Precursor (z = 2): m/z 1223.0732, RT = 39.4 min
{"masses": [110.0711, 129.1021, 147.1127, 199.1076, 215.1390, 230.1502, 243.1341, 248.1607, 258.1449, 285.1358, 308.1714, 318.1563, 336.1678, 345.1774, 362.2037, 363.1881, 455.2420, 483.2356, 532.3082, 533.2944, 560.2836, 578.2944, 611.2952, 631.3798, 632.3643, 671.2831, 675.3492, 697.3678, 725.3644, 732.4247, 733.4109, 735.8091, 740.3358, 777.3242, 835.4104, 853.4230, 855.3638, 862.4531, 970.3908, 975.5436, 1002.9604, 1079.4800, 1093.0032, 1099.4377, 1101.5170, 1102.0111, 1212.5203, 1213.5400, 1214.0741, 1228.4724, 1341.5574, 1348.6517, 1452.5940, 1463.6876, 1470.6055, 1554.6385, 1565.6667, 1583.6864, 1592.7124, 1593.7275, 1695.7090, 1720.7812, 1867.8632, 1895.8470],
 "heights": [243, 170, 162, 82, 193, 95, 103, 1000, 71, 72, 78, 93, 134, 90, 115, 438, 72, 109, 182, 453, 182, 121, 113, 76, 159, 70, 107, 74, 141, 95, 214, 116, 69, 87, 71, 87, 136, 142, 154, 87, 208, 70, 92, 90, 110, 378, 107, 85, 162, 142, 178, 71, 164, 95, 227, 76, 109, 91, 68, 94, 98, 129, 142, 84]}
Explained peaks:
mz,ion
110.0711,H immonium
129.1021,y_1-H2O
147.1127,y_1
199.1076,internal PT
215.1390,a_2
230.1502,y_2-H2O
243.1341,b_2
248.1607,y_2
258.1449,internal TVG
285.1358,internal HF
318.1563,internal PTH-H2O
336.1678,internal PTH
345.1774,y_3-H2O
363.1881,y_3
483.2356,internal PTHF
533.2944,y_5
560.2836,b_5-H2O
578.2944,b_5
611.2952,internal PTHFQ
632.3643,y_6
671.2831,b_11 2+
697.3678,a_6
725.3644,b_6
733.4109,y_7
735.8091,b_12 2+
740.3358,internal PTHFQE
835.4104,b_7-H2O
853.4230,b_7
862.4531,y_8
975.5436,y_9
1002.9604,y_17 2+
1079.4800,b_9-H2O
1093.0032,y_19-H2O 2+
1102.0111,y_19 2+
1212.5203,b_10
1214.0741,parent-H2O 2+
1341.5574,b_11
1348.6517,y_12
1452.5940,b_12-H2O
1463.6876,y_13
1470.6055,b_12
1565.6667,b_13-H2O
1583.6864,b_13
1592.7124,y_14
1593.7275,y_14 isotope
1695.7090,b_14-NH3
1720.7812,y_15
1867.8632,y_16
1895.8470,b_16-NH3
Suggested sequence: EIPTHFQEDDEEIETVGIN[Deamidated]TK, probability 98%
Monoisotopic mass: 2444.1231 Da
Backbone bonds with an ion: 17 of 20
Observed mass: 2444.132 Da
Residues whose order the peaks leave open: E1-I2, P3-T4, G17-I18

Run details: The sample material stems from Prevotella intermedia ATCC 25611 = DSM 20706. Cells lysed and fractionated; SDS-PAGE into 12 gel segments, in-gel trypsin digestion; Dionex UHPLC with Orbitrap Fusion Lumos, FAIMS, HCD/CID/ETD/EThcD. Experimental condition: strain: ATCC 25611. Proteolysis: trypsin. Data were collected on Orbitrap Fusion Lumos.